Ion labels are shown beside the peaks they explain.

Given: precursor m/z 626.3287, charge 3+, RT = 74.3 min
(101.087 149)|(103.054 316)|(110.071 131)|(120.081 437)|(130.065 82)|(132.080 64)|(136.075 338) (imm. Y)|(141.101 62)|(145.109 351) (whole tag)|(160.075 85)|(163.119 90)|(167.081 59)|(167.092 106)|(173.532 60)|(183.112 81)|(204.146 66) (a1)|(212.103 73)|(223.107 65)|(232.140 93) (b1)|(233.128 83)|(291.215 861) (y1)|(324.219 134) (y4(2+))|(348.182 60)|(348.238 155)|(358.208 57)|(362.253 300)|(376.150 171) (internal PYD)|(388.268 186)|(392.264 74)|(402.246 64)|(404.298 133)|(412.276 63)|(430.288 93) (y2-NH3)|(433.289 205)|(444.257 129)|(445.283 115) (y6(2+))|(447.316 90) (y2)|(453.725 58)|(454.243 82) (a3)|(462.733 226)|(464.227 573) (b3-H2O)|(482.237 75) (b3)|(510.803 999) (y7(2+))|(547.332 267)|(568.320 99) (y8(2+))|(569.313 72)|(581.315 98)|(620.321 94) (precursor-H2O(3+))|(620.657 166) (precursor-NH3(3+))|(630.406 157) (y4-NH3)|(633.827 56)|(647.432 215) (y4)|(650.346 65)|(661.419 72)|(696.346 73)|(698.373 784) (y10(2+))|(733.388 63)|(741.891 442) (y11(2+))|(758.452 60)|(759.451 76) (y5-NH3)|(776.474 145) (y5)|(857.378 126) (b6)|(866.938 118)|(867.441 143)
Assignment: [+144.1021]-SYSPYDMLESIRK[+144.1021], 99%
Mods: an iTRAQ 4-plex tag on the N-terminus and an iTRAQ 4-plex tag on K13; Chemical formula: C78[13C]6H133N19[15N]2O25S; Calculated mass: 1875.9644 Da; Error: -0.1 ppm; Bonds covered: 10 of 12; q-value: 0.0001

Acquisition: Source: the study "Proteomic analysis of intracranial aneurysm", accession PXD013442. This sample is of Homo sapiens origin. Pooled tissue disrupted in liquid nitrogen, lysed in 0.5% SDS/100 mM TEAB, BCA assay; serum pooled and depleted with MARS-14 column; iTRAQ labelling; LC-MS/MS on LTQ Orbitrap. Recorded for this sample: material: brain vessel tissue; groups in itraq mix: control and three intracranial aneurysm subgroups (pooled). Cleaved with trypsin. MS instrument: LTQ Orbitrap | fragmentation: HCD.